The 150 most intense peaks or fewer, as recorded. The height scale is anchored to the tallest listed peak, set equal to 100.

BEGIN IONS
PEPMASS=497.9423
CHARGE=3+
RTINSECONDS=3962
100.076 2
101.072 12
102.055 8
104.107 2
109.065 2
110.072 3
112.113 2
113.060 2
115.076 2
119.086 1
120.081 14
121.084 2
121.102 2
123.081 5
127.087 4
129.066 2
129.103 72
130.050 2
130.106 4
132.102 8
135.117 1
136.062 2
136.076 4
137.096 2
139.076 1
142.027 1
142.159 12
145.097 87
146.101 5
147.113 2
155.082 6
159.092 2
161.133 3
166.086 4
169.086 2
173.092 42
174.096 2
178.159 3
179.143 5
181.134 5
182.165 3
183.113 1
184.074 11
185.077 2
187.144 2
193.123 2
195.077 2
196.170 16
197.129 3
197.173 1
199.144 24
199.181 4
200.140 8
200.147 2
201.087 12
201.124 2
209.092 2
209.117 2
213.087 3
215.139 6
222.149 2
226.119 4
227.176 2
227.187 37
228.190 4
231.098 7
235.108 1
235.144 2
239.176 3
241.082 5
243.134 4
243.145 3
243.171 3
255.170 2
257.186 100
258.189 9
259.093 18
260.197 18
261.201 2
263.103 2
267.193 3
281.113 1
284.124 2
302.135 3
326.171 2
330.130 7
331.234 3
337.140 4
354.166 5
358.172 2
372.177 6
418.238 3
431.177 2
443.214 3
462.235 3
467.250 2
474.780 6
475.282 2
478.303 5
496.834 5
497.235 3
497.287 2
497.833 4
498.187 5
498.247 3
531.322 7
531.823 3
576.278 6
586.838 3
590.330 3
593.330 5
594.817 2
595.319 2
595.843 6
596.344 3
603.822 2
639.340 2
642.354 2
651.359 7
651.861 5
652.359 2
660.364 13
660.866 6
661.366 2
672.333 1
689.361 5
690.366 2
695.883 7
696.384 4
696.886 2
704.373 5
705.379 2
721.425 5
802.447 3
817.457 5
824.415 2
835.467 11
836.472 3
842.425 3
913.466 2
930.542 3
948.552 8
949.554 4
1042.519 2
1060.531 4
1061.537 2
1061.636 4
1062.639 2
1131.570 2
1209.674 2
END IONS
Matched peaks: y1 = 132.10; y2 = 260.20; y3 = 331.23; y4 = 478.30; y5 = 593.33; y6 = 721.43; y7 = 835.47; y7 2+ = 418.24; y8 = 948.55; y8 2+ = 474.78; y9 = 1061.64; y9 2+ = 531.32; y10 2+ = 595.84; y11 2+ = 660.36; y12 2+ = 695.88; b2 = 173.09; b3 = 302.14; b4 = 431.18; y2-NH3 = 243.17; y7-H2O = 817.46; y8-H2O = 930.54; y10-H2O 2+ = 586.84; y11-H2O 2+ = 651.36; b2-H2O = 155.08; b3-H2O = 284.12; b6-H2O = 639.34; a2 = 145.10; internal AEE = 330.13; internal EEL-H2O = 354.17; internal NKD = 358.17; internal EEL = 372.18; internal AEEL = 443.21; internal KDFA = 462.24; E immonium = 102.06; F immonium = 120.08; F immonium isotope = 121.08; a2 isotope = 146.10; b2 isotope = 174.10; y2 isotope = 261.20; y8 2+ isotope = 475.28; y9 2+ isotope = 531.82; y10 2+ isotope = 596.34; y11-H2O 2+ isotope = 651.86; y11-H2O 2+ 2nd isotope = 652.36; y11 2+ isotope = 660.87; y11 2+ 2nd isotope = 661.37; y12 2+ isotope = 696.38; y12 2+ 2nd isotope = 696.89; y7 isotope = 836.47; y8 isotope = 949.55; y9 isotope = 1062.64
Suggested sequence: TAEELLNKDFAKL
Confidence: very strong, 99%
Lower-ranked matches: -
Modifications: none
Formula: C67H110N16O22
Calculated monoisotopic mass: 1490.7981 Da
Precursor error: +4.7 ppm
Share of listed intensity explained: 39%
Cleavages seen: 12 of 12
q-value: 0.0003
Protein: AP2-associated protein kinase 1 (Aak1, Q3UHJ0)
Precursor neutral mass: 1490.805 Da
Order not shown by the fragments: none

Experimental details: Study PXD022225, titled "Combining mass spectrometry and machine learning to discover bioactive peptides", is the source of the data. Sample source (organism): Mus musculus. Protease digestion: not performed. Dissociation method: HCD.